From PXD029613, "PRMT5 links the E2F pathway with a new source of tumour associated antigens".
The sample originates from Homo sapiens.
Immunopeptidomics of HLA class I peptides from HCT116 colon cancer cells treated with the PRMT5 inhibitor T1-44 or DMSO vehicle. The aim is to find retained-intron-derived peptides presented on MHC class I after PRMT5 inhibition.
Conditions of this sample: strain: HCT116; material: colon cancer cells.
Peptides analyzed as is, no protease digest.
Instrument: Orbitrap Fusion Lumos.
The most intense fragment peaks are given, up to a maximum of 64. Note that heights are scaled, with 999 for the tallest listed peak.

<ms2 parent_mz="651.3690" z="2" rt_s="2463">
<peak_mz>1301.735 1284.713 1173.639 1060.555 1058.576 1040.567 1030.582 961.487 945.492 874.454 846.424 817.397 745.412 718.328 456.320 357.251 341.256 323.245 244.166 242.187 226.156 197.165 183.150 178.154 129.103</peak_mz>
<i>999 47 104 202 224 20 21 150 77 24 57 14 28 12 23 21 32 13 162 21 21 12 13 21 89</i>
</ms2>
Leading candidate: KLVSESSDVLPK
Estimated probability: 99%
Mods: none; Formula: C57H100N14O20; Precursor error: -0.3 ppm; Share of listed intensity explained: 95%; Bonds covered: 8 of 11; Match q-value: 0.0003; Protein match: Keratin, type II cytoskeletal 8 (KRT8, P05787); Organism: Homo sapiens; Neutral mass: 1300.723 Da; Order not shown by the fragments: S6-D8, P11-K12
Ion assignments:
mz,ion
129.103,y1-H2O
226.156,y2-H2O
242.187,b2
244.166,y2
323.245,b3-H2O
341.256,b3
357.251,y3
456.320,y4
745.412,y7
846.424,b8
874.454,y8
945.492,b9
961.487,y9
1030.582,a10
1040.567,b10-H2O
1058.576,b10
1060.555,y10
1173.639,y11
1301.735,parent